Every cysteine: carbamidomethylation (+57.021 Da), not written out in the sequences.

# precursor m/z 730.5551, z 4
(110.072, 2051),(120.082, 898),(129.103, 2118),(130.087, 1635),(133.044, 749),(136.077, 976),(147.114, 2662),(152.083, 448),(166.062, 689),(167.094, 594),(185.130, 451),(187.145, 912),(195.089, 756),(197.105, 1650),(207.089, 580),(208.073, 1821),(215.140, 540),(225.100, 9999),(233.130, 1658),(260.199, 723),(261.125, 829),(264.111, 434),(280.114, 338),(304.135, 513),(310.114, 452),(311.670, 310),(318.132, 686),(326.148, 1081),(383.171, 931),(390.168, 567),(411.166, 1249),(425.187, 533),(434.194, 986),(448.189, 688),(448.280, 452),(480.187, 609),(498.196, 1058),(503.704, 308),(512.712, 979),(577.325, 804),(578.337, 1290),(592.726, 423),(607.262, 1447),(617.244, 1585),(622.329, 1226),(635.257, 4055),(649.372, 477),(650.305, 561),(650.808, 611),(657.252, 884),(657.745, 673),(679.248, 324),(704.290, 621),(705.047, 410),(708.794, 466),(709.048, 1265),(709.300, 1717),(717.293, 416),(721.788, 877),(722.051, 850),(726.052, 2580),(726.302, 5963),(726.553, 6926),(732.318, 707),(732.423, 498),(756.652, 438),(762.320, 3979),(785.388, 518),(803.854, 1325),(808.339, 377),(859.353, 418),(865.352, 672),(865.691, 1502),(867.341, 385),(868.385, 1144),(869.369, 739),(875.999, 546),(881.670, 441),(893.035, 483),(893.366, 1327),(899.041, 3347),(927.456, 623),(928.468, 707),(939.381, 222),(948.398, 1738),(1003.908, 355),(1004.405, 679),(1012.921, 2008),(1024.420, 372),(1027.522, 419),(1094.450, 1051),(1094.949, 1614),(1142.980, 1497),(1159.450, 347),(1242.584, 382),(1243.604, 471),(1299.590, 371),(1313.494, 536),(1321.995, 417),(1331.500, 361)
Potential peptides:
1. SHTGDHPYECEFCGSCFRDESTLK (99%)
PTMs: only the fixed ones; Formula: C121H175N35O44S3; Monoisotopic mass: 2918.1694 Da; Error: +7.5 ppm; Backbone bonds with an ion: 17 of 23; Protein's organism: Homo sapiens; Observed mass: 2918.191 Da
Peak assignments:
  110.072 H immonium
  120.082 F immonium
  129.103 y(1)-H2O
  130.087 y(1)-NH3
  133.044 C(cam) immonium
  136.077 Y immonium
  147.114 y(1)
  187.145 int(TL-CO)
  197.105 a(2)
  207.089 b(2)-H2O
  215.140 int(TL)
  225.100 b(2)
  233.130 int(PY-CO)
  260.199 y(2)
  261.125 int(PY)
  310.114 int(GDH)
  318.132 b(6)(2+)
  326.148 b(3)
  383.171 b(4)
  390.168 int(PYE)
  411.166 int(HTGD)
  448.189 b(8)(2+)
  448.280 y(4)
  480.187 b(5)-H2O
  498.196 b(5)
  503.704 b(9)-H2O(2+)
  512.712 b(9)(2+)
  577.325 y(5)
  592.726 b(10)(2+)
  607.262 a(6)
  617.244 b(6)-H2O
  635.257 b(6)
  650.305 y(11)(2+)
  650.808 y(11)(2+) isotope
  657.252 b(11)(2+)
  679.248 int(PYECE)
  708.794 y(23)(4+)
  709.048 y(23)(4+) isotope
  709.300 y(23)(4+) 2nd isotope
  721.788 b(12)-H2O(2+)
  726.052 p-H2O(4+)
  726.302 p-NH3(4+)
  726.553 p-NH3(4+) isotope
  732.318 b(7)
  762.320 y(18)(3+)
  803.854 y(13)(2+)
  865.352 y(21)(3+)
  865.691 y(21)(3+) isotope
  868.385 y(14)(2+)
  899.041 y(22)(3+)
  939.381 y(15)-H2O(2+)
  948.398 y(15)(2+)
  1003.908 y(16)-H2O(2+)
  1004.405 y(16)-NH3(2+)
  1012.921 y(16)(2+)
  1024.420 b(9)
  1094.450 y(17)(2+)
  1094.949 y(17)(2+) isotope
  1142.980 y(18)(2+)
  1242.584 y(10)
  1313.494 b(11)
  1321.995 b(22)-NH3(2+)

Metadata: Species: Homo sapiens. Sample details: extract: whole proteome; method: triplex SILAC (light/medium/heavy), basic reversed-phase fractionation, Q Exactive; silac mix: light DMSO, medium lenalidomide 1 uM, heavy lenalidomide 10 uM; fraction: 16. The peptides result from digestion with trypsin. Which fragmentation method? HCD.